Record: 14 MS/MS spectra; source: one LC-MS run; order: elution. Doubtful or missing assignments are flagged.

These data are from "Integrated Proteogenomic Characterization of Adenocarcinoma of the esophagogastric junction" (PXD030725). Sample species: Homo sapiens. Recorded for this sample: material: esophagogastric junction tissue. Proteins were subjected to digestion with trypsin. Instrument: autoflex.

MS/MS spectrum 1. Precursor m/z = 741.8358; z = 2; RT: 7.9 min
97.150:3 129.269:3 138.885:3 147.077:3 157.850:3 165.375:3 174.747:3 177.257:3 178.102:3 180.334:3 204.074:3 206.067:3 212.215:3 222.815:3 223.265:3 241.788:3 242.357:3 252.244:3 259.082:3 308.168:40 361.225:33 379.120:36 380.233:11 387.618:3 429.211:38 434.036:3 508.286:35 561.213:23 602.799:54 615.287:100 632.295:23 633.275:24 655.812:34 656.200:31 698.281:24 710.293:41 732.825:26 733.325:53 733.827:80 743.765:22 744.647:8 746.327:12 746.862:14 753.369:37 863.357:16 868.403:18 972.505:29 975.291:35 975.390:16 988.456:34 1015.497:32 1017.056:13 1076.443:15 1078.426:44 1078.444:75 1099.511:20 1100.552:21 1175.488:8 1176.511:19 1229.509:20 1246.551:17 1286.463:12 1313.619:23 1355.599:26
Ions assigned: 615.287 y5 | 975.390 y8 +NMN(deam) | 1076.443 y9 +T | 1175.488 y10 +V | 1246.551 y11 +A | 308.168 b3 +HVA | 508.286 b5 +VT | 753.369 b7 +NM | 868.403 b8 +N(deam) | 1229.509 y11-NH3 | 732.825 precursor-H2O++ | 733.325 precursor-NH3++ | 733.827 precursor-NH3++ 13C
Rank 1: HVAVTNMN(deam)EHSSR [95%]
Modified residues: deamidation on N8 | Calculated mass: 1481.6681 Da

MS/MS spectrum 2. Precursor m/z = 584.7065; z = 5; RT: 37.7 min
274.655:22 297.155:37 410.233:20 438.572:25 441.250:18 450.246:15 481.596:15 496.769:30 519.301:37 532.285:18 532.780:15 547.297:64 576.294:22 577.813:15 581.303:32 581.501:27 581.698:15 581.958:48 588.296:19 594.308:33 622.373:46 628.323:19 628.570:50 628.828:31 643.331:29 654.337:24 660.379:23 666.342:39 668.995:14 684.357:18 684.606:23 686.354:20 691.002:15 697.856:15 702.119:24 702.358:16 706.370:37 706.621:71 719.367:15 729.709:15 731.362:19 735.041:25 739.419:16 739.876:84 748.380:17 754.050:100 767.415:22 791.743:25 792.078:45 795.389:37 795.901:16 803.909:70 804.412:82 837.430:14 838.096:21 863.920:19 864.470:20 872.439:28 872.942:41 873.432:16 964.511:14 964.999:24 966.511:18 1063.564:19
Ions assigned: 622.373 y5 | 666.342 y11++ | 739.876 y12++ +F | 803.909 y13++ +Q | 872.439 y14++ +H | 581.958 y14+++ | 643.331 y16+++ +AL | 735.041 y18+++ +FQ | 754.050 y19+++ +G | 791.743 y20+++ +I | 837.430 y21+++ +H | 297.155 b3 +PAQ | 410.233 b4 +L | 547.297 b5 +H | 660.379 b6 +I | 864.470 b8 +GF | 496.769 b9++ +Q | 1063.564 b10 +A | 532.285 b10++ | 438.572 b12+++ +LH | 577.813 y10-NH3++ | 731.362 y12-NH3++ | 795.389 y13-NH3++ | 863.920 y14-NH3++ | 519.301 a5 | 581.303 precursor-NH3^5 | 450.246 internal AQLH | 581.501 precursor-NH3^5 13C | 581.698 precursor-NH3^5 13C2 | 792.078 y20+++ 13C | 804.412 y13++ 13C | 872.942 y14++ 13C
Rank 1: PAQLHIGFQALHQFC(cam)AQHGRPPRPR [99%]
Modified residues: carbamidomethylation on C15 | Calculated mass: 2918.5099 Da

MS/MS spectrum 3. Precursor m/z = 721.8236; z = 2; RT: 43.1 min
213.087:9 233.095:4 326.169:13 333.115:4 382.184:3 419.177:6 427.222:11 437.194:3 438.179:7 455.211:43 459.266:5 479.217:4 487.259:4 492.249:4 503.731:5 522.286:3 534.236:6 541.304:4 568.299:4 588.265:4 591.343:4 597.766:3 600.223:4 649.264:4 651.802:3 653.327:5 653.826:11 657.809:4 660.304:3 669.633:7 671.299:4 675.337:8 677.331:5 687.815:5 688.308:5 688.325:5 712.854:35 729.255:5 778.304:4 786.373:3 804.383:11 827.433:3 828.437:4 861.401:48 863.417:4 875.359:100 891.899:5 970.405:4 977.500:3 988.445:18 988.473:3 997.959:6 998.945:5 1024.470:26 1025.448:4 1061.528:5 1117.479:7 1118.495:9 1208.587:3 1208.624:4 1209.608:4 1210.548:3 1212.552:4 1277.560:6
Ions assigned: 534.236 y4 | 649.264 y5 +D | 778.304 y6 +E | 875.359 y7 +P | 438.179 y7++ | 988.445 y8 +L | 1117.479 y9 +E | 213.087 b2 +(+26)-EG | 326.169 b3 +L | 455.211 b4 +E | 568.299 b5 +L | 1212.552 y10-H2O | 437.194 b4-H2O | 729.255 internal PEDEEE
Rank 1: (+26)-EGLELPEDEEEK [90%]
Modified residues: an acetaldehyde adduct on the N-terminus | Calculated mass: 1441.6460 Da

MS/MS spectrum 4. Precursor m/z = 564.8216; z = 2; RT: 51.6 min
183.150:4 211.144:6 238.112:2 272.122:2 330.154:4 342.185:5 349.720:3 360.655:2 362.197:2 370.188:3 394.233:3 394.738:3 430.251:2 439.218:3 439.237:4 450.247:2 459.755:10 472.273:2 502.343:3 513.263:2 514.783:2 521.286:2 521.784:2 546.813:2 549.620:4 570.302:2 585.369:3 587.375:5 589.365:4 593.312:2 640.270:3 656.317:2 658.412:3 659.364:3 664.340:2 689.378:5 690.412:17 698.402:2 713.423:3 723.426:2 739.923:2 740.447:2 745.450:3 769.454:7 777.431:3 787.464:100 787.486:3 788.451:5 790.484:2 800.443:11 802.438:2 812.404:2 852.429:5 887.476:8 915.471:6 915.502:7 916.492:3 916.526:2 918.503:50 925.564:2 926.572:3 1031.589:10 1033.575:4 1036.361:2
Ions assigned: 589.365 y5 | 690.412 y6 +T | 787.464 y7 +P | 394.233 y7++ | 918.503 y8 +M | 459.755 y8++ | 1031.589 y9 +L | 211.144 b2 +PL | 342.185 b3 +M | 439.237 b4 +P | 769.454 y7-H2O | 183.150 a2
Rank 1: PLMPTSTILR [99%]
Modified residues: none | Calculated mass: 1127.6373 Da

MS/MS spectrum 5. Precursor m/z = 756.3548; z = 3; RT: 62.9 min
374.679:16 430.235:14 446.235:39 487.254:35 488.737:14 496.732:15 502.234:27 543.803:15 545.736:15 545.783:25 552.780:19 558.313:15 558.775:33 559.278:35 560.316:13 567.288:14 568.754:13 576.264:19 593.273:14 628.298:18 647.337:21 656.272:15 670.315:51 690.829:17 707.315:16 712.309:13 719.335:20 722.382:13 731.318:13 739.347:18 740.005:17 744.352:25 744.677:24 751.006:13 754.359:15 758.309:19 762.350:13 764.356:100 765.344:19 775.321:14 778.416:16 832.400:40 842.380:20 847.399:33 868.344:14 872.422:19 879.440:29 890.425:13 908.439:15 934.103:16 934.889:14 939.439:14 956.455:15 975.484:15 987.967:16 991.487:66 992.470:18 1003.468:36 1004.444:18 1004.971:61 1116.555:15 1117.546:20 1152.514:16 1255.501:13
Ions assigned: 430.235 y4 | 487.254 y5 +G | 764.356 y7 +NY | 991.487 y9 +NL | 576.264 y10++ +C(cam) | 832.400 b7 | 1003.468 b9 +GN | 502.234 b9++ | 1116.555 b10 +L | 558.775 b10++ | 559.278 b10++ 13C
Rank 1: THFFLN(deam)AGNLC(cam)NLNYGEGPK [65%]

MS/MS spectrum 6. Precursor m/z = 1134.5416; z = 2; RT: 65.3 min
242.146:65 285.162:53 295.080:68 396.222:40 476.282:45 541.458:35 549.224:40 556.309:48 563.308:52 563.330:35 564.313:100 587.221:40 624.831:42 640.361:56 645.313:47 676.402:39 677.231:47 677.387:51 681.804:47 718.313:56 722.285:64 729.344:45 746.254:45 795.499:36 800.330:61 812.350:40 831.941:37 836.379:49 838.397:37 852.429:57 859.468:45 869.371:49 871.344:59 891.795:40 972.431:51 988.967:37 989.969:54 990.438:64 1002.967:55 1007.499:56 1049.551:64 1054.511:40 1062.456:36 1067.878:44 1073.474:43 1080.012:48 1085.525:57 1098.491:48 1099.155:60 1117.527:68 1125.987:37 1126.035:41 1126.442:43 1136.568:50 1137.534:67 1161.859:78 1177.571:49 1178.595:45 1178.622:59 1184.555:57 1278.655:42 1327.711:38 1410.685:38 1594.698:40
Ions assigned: 476.282 y4 | 563.308 y5 +S | 676.402 y6 +L | 1049.551 y10 | 1278.655 y13 +TGA | 556.309 b5 | 972.431 b8-NH3 | 1073.474 b9-NH3 | 564.313 y5 13C
Rank 1: LSLQNC(cam)C(cam)LTGAGC(cam)GVLSSTLR with an M+1 precursor [45%]; LSLQN(deam)C(cam)C(cam)LTGAGC(cam)GVLSSTLR [20%]

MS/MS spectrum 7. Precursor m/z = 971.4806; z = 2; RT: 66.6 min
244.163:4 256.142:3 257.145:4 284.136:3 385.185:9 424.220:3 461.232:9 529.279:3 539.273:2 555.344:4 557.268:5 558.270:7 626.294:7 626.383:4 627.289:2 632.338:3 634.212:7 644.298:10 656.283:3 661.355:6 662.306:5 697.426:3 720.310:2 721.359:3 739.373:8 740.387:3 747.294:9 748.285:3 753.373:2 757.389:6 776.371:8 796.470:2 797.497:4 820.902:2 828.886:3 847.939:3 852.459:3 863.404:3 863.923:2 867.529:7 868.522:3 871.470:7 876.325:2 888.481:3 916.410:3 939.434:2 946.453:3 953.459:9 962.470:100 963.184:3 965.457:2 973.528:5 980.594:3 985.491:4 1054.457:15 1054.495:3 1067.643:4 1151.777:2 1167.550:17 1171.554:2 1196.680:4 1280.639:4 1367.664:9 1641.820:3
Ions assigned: 461.232 y5 | 661.355 y7 +TV | 776.371 y8 +D | 939.434 y9 +Y | 1054.457 y10 +D | 1167.550 y11 +L | 1280.639 y12 +L | 1367.664 y13 +S | 820.902 y16++ +TTA | 662.306 b6 | 888.481 b8 +LL | 284.136 b2-H2O | 385.185 b3-H2O | 557.268 b5-H2O | 644.298 b6-H2O | 757.389 b7-H2O | 985.491 b9-H2O | 962.470 precursor-H2O++
Rank 1: W(ox)VTTASLLDYDTVAGADK [70%]

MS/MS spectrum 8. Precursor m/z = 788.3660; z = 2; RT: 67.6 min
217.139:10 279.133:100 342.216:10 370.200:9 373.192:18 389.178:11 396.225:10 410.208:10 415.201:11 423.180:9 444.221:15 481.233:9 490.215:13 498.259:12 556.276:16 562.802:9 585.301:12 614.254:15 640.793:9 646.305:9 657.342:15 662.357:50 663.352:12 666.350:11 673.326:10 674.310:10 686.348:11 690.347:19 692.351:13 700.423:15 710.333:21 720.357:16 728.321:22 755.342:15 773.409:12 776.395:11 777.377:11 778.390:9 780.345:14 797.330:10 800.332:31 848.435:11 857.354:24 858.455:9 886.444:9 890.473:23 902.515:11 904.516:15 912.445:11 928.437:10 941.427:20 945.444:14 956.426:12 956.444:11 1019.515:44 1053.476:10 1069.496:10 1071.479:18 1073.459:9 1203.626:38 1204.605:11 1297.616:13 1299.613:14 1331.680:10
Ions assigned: 279.133 y2 +PY | 776.395 y7 | 614.254 b5 | 800.332 b6 +W | 857.354 b7 +G | 956.426 b8 +V | 1297.616 b11 +NVQ | 389.178 y3-H2O | 945.444 y8-NH3 | 928.437 a8 | 728.321 internal PQC(cam)WGV
Rank 1: LDPQC(cam)WGVNVQPY [75%]

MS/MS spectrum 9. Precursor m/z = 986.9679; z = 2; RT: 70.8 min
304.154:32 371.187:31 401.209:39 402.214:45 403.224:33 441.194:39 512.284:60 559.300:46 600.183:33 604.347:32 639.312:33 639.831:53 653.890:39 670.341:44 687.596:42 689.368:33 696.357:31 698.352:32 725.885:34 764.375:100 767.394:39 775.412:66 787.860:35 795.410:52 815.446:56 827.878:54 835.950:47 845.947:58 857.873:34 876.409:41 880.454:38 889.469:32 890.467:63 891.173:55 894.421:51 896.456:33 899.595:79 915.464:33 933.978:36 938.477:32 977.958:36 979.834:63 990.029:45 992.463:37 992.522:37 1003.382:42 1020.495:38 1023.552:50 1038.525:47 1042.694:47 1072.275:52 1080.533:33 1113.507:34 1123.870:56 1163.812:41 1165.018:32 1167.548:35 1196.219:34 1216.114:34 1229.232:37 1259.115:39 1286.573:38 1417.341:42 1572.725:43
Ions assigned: no ion series assigned
Rank 1: unassigned

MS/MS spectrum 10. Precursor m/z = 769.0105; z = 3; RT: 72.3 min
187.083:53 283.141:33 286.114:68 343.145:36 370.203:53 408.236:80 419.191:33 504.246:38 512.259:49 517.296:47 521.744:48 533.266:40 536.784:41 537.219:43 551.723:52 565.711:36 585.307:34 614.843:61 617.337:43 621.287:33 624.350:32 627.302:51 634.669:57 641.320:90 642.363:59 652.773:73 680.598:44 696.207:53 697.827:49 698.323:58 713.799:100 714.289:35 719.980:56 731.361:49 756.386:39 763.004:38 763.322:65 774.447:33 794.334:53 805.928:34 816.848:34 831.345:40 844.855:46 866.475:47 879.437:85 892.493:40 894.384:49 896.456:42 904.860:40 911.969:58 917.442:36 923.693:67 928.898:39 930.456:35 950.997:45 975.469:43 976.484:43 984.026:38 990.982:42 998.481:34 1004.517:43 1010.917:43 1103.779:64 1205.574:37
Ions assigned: no ion series assigned
Rank 1: unassigned

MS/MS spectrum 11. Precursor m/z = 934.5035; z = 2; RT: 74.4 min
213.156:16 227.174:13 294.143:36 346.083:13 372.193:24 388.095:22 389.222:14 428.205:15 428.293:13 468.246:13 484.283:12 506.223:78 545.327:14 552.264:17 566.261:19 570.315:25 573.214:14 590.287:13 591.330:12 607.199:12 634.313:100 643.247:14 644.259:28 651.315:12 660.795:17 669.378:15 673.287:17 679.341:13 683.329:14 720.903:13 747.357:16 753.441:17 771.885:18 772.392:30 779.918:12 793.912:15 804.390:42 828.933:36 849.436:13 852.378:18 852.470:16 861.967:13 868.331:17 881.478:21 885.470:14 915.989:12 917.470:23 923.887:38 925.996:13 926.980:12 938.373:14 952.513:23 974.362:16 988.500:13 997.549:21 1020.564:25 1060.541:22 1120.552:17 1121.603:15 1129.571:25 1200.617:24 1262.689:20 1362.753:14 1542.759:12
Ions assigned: 294.143 y2 +QF | 506.223 y4 +PD | 634.313 y5 +K | 997.549 y8 +LHI | 1542.759 y13 | 771.885 y13++ | 213.156 b2 +VI | 570.315 b5 +LED | 669.378 b6 +V | 1121.603 b10 | 925.996 precursor-NH3++ | 772.392 y13++ 13C
Rank 1: VILEDVAMLHIKPDQF [99%]
Modified residues: none | Calculated mass: 1866.9914 Da

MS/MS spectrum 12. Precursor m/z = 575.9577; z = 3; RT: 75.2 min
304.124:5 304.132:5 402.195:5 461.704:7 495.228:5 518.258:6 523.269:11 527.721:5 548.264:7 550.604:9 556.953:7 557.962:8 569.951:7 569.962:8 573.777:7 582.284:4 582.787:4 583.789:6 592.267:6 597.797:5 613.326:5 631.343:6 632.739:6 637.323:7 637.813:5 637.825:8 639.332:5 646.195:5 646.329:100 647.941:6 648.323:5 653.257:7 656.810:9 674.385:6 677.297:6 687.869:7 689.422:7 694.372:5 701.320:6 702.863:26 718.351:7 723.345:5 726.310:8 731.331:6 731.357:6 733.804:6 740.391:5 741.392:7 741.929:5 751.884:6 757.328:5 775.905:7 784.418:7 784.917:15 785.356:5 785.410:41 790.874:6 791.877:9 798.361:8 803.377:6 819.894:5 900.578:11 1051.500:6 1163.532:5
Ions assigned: 548.264 y10++ | 597.797 y11++ +V | 646.329 y12++ +P | 702.863 y13++ +I | 784.418 y14++ +Y | 523.269 y14+++ | 556.953 y15+++ +T | 631.343 b6 | 402.195 y4-NH3 | 637.323 y12-H2O++ | 637.825 y12-NH3++ | 694.372 y13-NH3++ | 775.905 y14-NH3++ | 304.132 b3-H2O | 613.326 b6-H2O | 569.962 precursor-H2O+++
Rank 1: GTYIPVPIVSELQSGK plus a calcium ion in place of two protons (+37.947 Da), site not determined [40%]

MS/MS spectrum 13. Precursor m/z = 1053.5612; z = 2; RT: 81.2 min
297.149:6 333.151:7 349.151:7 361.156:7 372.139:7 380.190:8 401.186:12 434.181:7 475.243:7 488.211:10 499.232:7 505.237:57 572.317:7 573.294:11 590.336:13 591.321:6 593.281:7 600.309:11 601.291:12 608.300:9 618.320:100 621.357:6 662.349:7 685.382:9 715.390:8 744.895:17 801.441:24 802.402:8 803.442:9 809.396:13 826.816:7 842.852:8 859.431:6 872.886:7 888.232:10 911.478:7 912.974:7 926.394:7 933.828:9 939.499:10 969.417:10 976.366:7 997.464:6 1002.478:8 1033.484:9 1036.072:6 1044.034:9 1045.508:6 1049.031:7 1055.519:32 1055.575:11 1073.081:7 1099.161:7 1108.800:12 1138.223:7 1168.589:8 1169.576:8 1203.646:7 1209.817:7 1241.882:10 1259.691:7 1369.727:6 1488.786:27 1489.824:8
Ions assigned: 361.156 y3 +MPN | 809.396 y7 | 1203.646 y11 | 1488.786 y14 +PST | 744.895 y14++ | 801.441 y15++ +I | 349.151 b3 +NSF | 505.237 b5 +GV | 618.320 b6 +I | 715.390 b7 +P | 802.402 b8 +S | 488.211 b5-NH3 | 600.309 b6-H2O | 601.291 b6-NH3
Rank 1: NSFGVIPSTPLAIHTPLMPN [90%]
Modified residues: none | Calculated mass: 2105.0979 Da

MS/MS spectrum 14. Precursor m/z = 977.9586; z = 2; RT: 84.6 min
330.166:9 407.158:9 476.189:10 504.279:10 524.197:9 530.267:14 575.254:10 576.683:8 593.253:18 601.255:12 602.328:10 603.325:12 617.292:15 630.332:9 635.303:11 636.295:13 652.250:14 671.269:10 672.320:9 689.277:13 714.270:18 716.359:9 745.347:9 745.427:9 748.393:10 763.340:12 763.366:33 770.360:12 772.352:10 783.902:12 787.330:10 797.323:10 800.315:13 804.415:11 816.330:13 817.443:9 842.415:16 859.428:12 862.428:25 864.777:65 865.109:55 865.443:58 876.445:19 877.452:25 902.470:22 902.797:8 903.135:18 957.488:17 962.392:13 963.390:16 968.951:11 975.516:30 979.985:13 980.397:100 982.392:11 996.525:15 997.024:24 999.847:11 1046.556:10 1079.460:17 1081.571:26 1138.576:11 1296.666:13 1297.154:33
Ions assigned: 689.277 y6 | 980.397 y8 +YQ | 1079.460 y9 +V | 635.303 b6 | 763.366 b7 +Q | 876.445 b8 +L | 975.516 b9 +V | 1138.576 b10 +Y | 671.269 y6-H2O | 800.315 y7-NH3 | 962.392 y8-H2O | 617.292 b6-H2O | 745.347 b7-H2O | 968.951 precursor-H2O++ | 407.158 internal YQD | 504.279 internal QLVY
Rank 1: GLETFSQLVYQDSYGTF [90%]
Modified residues: none | Calculated mass: 1953.8996 Da